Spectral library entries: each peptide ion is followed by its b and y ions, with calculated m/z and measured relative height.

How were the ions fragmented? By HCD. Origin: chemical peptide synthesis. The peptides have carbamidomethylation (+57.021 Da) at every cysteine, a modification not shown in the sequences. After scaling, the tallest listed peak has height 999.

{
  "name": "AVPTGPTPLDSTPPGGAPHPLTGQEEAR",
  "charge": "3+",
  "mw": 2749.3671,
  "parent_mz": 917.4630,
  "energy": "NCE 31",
  "masses": [171.113, 175.119, 246.156, 268.166, 375.199, 426.235, 500.757, 569.286, 617.812, 624.335, 689.321, 710.352, 758.879, 790.369, 807.405, 857.929, 901.445, 903.453, 958.958, 1000.506, 1015.500, 1064.027, 1114.551, 1137.565, 1137.579, 1163.077, 1191.588, 1234.617, 1234.631, 1613.803, 1613.817],
  "heights": [141, 83, 106, 28, 37, 77, 69, 37, 79, 33, 51, 121, 82, 90, 999, 77, 175, 46, 149, 531, 61, 430, 41, 45, 45, 81, 75, 170, 170, 99, 99],
  "label": ["b2+", "y1+", "y2+", "b3+", "y3+", "b5+", "y9++", "y10++", "y11++", "b7+", "y6+", "y14++", "y15++", "y7+", "y16++", "y17++", "y18++", "y8+", "y19++", "y9+", "y20++", "y21++", "y22++", "y10+", "b12+", "y23++", "y24++", "y11+", "b13+", "y16+", "b18+"]
}

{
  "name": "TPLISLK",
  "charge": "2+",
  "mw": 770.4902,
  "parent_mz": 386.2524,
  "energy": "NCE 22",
  "masses": [147.113, 199.108, 260.197, 287.202, 312.192, 335.729, 347.229, 425.276, 460.313, 512.308, 573.397, 625.392, 670.450],
  "heights": [45, 110, 13, 21, 42, 999, 78, 25, 140, 9, 315, 5, 202],
  "label": ["y1+", "b2+", "y2+", "y5++", "b3+", "y6++", "y3+", "b4+", "y4+", "b5+", "y5+", "b6+", "y6+"]
}

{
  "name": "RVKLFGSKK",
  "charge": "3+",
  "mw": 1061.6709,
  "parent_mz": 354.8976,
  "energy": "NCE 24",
  "masses": [147.113, 249.182, 256.177, 283.668, 322.716, 340.211, 384.272, 419.261, 458.790, 497.356, 566.330, 701.446, 788.478],
  "heights": [550, 656, 171, 412, 306, 141, 959, 999, 939, 350, 969, 187, 183],
  "label": ["y1+", "b4++", "b2+", "y5++", "b5++", "y6++", "b3+", "y4+", "b8++", "b4+", "y5+", "b6+", "b7+"]
}

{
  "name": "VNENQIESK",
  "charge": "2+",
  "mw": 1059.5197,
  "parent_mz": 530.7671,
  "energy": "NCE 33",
  "masses": [147.113, 214.119, 234.145, 343.161, 363.187, 476.271, 585.263, 718.373, 847.416, 961.458],
  "heights": [610, 721, 502, 170, 480, 257, 229, 573, 999, 910],
  "label": ["y1+", "b2+", "y2+", "b3+", "y3+", "y4+", "b5+", "y6+", "y7+", "y8+"]
}

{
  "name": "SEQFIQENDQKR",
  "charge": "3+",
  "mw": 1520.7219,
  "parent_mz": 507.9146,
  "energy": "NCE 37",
  "masses": [175.119, 216.140, 217.082, 273.653, 303.214, 330.675, 345.140, 395.196, 431.272, 459.225, 492.209, 515.767, 546.299, 589.302, 660.342, 789.385, 917.444, 1030.528, 1177.596],
  "heights": [999, 23, 389, 11, 113, 64, 100, 32, 384, 168, 91, 144, 166, 70, 375, 561, 489, 208, 29],
  "label": ["y1+", "y3++", "b2+", "y4++", "y2+", "y5++", "b3+", "y6++", "y3+", "y7++", "b4+", "y8++", "y4+", "y9++", "y5+", "y6+", "y7+", "y8+", "y9+"]
}

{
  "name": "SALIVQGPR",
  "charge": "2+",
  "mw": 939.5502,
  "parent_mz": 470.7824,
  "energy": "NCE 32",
  "masses": [159.076, 175.119, 229.130, 272.160, 278.664, 329.193, 335.206, 385.245, 391.748, 457.252, 484.313, 556.320, 669.393, 669.404, 782.488, 853.525],
  "heights": [244, 23, 4, 425, 23, 204, 9, 61, 9, 318, 9, 999, 640, 640, 252, 8],
  "label": ["b2+", "y1+", "y4++", "b3+", "y5++", "y3+", "y6++", "b4+", "y7++", "y4+", "b5+", "y5+", "b7+", "y6+", "y7+", "y8+"]
}

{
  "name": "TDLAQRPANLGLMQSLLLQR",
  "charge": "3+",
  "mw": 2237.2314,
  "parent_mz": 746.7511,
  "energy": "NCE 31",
  "masses": [175.119, 217.082, 303.178, 330.166, 401.203, 416.262, 484.251, 494.784, 529.262, 529.346, 540.793, 569.304, 625.846, 642.430, 685.363, 691.366, 729.462, 755.396, 777.445, 782.416, 798.912, 853.453, 855.496, 857.520, 911.996, 919.525, 955.044, 967.496, 988.561, 1011.586, 1032.567, 1069.099, 1080.580, 1101.645, 1137.601, 1158.666, 1250.685, 1381.726],
  "heights": [314, 317, 262, 222, 69, 443, 160, 30, 28, 521, 110, 456, 288, 373, 223, 79, 999, 51, 27, 35, 57, 82, 168, 997, 24, 188, 293, 298, 670, 255, 49, 50, 107, 121, 484, 212, 351, 118],
  "label": ["y1+", "b2+", "y2+", "b3+", "b4+", "y3+", "b9++", "y8++", "b5+", "y4+", "b10++", "b11++", "b12++", "y5+", "b6+", "b13++", "y6+", "b14++", "y14++", "b7+", "b15++", "b8+", "y15++", "y7+", "b17++", "y16++", "y17++", "b9+", "y8+", "y18++", "b19++", "y19++", "b10+", "y9+", "b11+", "y10+", "b12+", "b13+"]
}

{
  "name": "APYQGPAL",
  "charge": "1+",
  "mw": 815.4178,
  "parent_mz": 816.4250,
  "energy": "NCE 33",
  "masses": [132.102, 169.097, 203.139, 300.192, 332.160, 357.213, 460.219, 485.272, 517.241, 614.293, 648.335, 685.330, 745.388],
  "heights": [10, 760, 58, 755, 531, 540, 999, 395, 669, 126, 123, 217, 354],
  "label": ["y1+", "b2+", "y2+", "y3+", "b3+", "y4+", "b4+", "y5+", "b5+", "b6+", "y6+", "b7+", "y7+"]
}

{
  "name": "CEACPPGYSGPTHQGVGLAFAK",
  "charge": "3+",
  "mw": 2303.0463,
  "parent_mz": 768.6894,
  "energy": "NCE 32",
  "masses": [147.113, 218.150, 290.081, 361.118, 365.218, 436.255, 521.148, 606.361, 641.849, 685.365, 795.407, 843.934, 892.460, 972.475],
  "heights": [133, 81, 465, 621, 71, 62, 62, 74, 30, 48, 60, 248, 999, 77],
  "label": ["y1+", "y2+", "b2+", "b3+", "y3+", "y4+", "b4+", "y6+", "y13++", "y14++", "y16++", "y17++", "y18++", "y19++"]
}

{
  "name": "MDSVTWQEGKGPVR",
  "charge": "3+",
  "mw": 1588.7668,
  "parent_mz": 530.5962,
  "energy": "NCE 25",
  "masses": [247.075, 334.107, 428.262, 435.743, 528.783, 579.307, 628.841, 672.357, 729.870, 742.421],
  "heights": [243, 47, 42, 27, 199, 794, 191, 999, 989, 34],
  "label": ["b2+", "b3+", "y4+", "y8++", "y9++", "y10++", "y11++", "y12++", "y13++", "y7+"]
}

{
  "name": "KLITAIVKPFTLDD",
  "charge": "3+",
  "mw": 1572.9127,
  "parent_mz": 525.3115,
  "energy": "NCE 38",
  "masses": [134.045, 242.186, 249.072, 355.270, 362.156, 456.318, 482.831, 527.355, 556.366, 606.889, 640.439, 707.325, 739.508, 835.420, 867.603, 934.488],
  "heights": [999, 121, 886, 264, 25, 77, 13, 449, 24, 22, 274, 51, 220, 38, 38, 16],
  "label": ["y1+", "b2+", "y2+", "b3+", "y3+", "b4+", "b9++", "b5+", "b10++", "b11++", "b6+", "y6+", "b7+", "y7+", "b8+", "y8+"]
}